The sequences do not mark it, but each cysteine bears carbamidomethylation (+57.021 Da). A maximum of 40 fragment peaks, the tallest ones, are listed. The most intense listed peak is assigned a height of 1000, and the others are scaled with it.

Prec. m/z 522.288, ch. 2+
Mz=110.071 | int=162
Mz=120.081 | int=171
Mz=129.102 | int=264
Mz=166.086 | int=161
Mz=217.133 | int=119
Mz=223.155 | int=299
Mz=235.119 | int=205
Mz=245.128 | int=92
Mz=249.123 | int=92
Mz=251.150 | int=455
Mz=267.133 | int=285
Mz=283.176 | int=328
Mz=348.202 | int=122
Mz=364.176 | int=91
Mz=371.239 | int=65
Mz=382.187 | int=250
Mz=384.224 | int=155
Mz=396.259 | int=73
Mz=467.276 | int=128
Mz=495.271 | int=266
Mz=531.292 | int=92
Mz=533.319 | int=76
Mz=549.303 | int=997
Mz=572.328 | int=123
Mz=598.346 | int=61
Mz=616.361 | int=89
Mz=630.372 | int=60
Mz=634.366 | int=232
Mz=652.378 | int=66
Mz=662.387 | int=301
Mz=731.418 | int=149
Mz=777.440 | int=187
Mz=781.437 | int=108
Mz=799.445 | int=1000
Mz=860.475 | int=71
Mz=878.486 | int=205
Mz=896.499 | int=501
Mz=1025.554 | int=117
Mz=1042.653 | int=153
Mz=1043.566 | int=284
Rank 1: FPHLPGKTF, probability 0.99
Mods: none
Chemical formula: C52H74N12O11
Source protein: Deubiquitinating protein VCPIP1 (VCPIP1, Q96JH7)
Position in protein: 942-950
Precursor neutral mass: 1042.561 Da
Order not shown by the fragments: P5-K7
Interpreted peaks:
  799.45 y7
  549.30 y5
  896.50 y8
  251.15 int HL
  283.18 int PGK
  662.39 y6
  223.16 int HL-CO
  267.13 y2
  1043.57 prec
  495.27 b4
  382.19 b3
  878.49 b8
  235.12 int PH
  777.44 b7
  120.08 imm. F
  110.07 imm. H
  166.09 y1
  384.22 int PGKT
  467.28 a4
  348.20 int PHL
  217.13 a2
  781.44 y7-H2O
  531.29 y5-H2O
  249.12 y2-H2O
  245.13 b2
  364.18 b3-H2O
  396.26 int LPGK
  860.48 b8-H2O
  630.37 int PHLPGK

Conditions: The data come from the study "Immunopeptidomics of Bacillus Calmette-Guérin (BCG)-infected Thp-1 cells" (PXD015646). Protease treatment was omitted before the peptides were measured. The peptides were measured on Orbitrap Fusion Lumos.